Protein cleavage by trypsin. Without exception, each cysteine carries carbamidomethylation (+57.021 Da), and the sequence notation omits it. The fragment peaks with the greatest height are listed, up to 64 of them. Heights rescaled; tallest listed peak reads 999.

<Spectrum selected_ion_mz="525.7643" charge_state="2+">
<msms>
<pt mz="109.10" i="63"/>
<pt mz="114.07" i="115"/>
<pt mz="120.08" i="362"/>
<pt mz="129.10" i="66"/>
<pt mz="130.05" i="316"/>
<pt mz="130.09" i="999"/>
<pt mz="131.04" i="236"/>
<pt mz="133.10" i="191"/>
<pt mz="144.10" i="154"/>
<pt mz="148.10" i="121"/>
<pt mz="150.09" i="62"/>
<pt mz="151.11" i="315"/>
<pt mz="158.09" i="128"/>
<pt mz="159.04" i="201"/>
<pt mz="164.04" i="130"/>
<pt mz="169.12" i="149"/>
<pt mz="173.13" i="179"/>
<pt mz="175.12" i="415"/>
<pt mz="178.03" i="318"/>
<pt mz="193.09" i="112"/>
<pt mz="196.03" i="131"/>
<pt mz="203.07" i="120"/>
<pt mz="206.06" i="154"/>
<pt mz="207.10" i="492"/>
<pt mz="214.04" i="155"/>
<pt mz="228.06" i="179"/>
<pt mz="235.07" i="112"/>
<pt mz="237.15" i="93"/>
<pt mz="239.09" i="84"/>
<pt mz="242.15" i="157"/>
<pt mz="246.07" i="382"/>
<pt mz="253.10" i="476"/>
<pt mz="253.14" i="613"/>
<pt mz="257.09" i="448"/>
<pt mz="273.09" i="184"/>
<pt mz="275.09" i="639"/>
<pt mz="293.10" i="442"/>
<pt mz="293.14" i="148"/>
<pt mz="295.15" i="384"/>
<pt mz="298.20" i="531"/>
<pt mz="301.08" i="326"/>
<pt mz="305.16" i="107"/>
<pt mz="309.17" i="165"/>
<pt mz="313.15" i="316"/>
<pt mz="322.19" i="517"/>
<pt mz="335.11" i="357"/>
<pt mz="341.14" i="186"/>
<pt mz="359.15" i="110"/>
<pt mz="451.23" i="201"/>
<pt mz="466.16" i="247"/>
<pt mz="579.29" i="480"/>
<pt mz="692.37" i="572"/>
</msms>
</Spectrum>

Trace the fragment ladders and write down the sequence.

Given a precursor m/z of 525.7643 and a charge of 2+, the neutral mass equals 1049.514 Da.

y series, read from the C-terminus, starting from water plus a proton (19.018):
y1 175.12: +156.10 = R
y2 322.19: +147.07 = F
y3 451.23: +129.04 = E
y4 579.29: +128.06 = Q
y5 692.37: +113.08 = L/I
Intact peptide (MH+) less the final y ion: 358.15 = unidentified residues

b series, read from the N-terminus, beginning at a proton (1.007):
b1 159.04: +158.03 = D with the terminal +43.01
b2 246.07: +87.03 = S
b3 359.15: +113.08 = L/I

The peptide in the match is (carb)-DSLLQEFR, at 1049.514 Da by calculation. The steps do not tell L from I, so the letters chosen there are not shown by the ladders.

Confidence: high, 85%
Interpreted peaks: 692.37 = y5, 322.19 = y2, 579.29 = y4, 175.12 = y1, 246.07 = b2, 120.08 = imm F, 131.04 = a1, 451.23 = y3, 159.04 = b1, 341.14 = b3-H2O, 228.06 = b2-H2O, 158.09 = y1-NH3, 359.15 = b3, 305.16 = y2-NH3